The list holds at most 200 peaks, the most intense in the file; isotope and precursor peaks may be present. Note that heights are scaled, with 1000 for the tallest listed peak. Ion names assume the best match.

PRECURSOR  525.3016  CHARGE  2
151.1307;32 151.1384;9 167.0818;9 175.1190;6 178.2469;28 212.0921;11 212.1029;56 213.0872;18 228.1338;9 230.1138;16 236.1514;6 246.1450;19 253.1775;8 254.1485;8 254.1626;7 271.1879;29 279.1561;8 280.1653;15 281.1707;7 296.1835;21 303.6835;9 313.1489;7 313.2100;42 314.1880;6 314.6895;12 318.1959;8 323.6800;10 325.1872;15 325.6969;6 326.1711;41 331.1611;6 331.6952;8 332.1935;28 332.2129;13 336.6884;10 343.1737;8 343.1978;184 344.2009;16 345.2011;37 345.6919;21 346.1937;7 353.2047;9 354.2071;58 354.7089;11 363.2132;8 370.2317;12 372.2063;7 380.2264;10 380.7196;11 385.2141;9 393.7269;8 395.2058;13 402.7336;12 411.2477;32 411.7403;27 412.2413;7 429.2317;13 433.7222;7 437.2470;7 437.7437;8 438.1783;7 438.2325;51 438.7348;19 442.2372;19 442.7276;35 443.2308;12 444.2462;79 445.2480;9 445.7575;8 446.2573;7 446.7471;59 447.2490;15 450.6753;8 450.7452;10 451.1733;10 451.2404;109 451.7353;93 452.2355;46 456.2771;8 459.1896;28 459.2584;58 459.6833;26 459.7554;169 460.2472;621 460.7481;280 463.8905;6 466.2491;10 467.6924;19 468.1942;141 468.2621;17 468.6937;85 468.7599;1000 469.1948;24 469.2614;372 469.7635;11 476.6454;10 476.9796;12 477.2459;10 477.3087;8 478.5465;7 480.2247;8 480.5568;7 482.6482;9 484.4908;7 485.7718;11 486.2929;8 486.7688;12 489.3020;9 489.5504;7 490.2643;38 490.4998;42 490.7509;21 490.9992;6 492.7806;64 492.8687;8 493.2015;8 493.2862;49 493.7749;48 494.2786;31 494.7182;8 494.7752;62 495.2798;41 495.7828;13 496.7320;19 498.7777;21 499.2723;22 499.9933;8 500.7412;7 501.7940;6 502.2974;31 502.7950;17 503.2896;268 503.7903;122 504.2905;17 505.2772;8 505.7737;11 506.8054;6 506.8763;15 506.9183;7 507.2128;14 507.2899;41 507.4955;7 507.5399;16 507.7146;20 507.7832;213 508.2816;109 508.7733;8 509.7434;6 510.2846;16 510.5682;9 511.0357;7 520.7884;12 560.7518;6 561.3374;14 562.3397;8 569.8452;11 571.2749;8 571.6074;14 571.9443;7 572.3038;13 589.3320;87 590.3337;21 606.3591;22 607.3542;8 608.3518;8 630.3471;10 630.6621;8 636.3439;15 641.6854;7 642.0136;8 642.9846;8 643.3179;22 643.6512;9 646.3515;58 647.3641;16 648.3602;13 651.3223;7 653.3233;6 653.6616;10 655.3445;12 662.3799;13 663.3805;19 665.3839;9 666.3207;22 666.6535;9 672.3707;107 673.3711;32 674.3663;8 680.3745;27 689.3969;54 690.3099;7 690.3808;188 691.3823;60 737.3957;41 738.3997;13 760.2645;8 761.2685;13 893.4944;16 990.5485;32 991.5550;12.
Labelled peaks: y2 +NL at 246.1450 | y3 +P at 343.1978 | y4 +T at 444.2462 | y6 +HV at 680.3745 | y7 +G at 737.3957 | y8 +R at 893.4944 | b2 +RR at 313.2100 | b3 +G at 370.2317 | b4 +H at 507.2899 | b4²⁺ at 254.1485 | b5 +V at 606.3591 | b5²⁺ at 303.6835 | b6²⁺ +T at 354.2071 | b7²⁺ +P at 402.7336 | b8²⁺ +N at 459.7554 | y2-H2O at 228.1338 | y3-H2O at 325.1872 | y3-NH3 at 326.1711 | b2-NH3 at 296.1835 | b3-NH3 at 353.2047 | b4-NH3 at 490.2643 | b5-NH3 at 589.3320 | b6-H2O at 689.3969 | b6-NH3 at 690.3808 | b6-H2O²⁺ at 345.2011 | b6-NH3²⁺ at 345.6919 | b7-H2O²⁺ at 393.7269 | b8-H2O²⁺ at 450.7452 | b8-NH3²⁺ at 451.2404 | internal TPN at 313.1489 | internal GHVT at 395.2058 | y3 iso1 at 344.2009 | b6-NH3²⁺ iso1 at 346.1937 | b6²⁺ iso1 at 354.7089 | y4 iso1 at 445.2480 | b5-NH3 iso1 at 590.3337 | b6-NH3 iso1 at 691.3823 | y7 iso1 at 738.3997
Top hit: RRGHVTPNL
Est. probability: 0.99
Modified residues: none
Calculated mass: 1048.5890 Da
Mass error: -0.3 ppm
Matched intensity: 21%
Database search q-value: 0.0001
Protein: Protein Aster-A (GRAMD1A, Q96CP6)
Protein's organism: Homo sapiens
Residues whose order the peaks leave open: none

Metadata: The sample originates from Homo sapiens. Sample conditions: material: CD34-enriched hematopoietic progenitor cells from mobilized blood; clinical group: benign (no hematological malignancy); extract: HLA class I peptides (W6/32 immunoaffinity); method: nano-LC-MS/MS, Orbitrap Fusion Lumos, CID, positive. No enzymatic digestion preceded the measurement of these peptides. Precursor fragmentation: CID.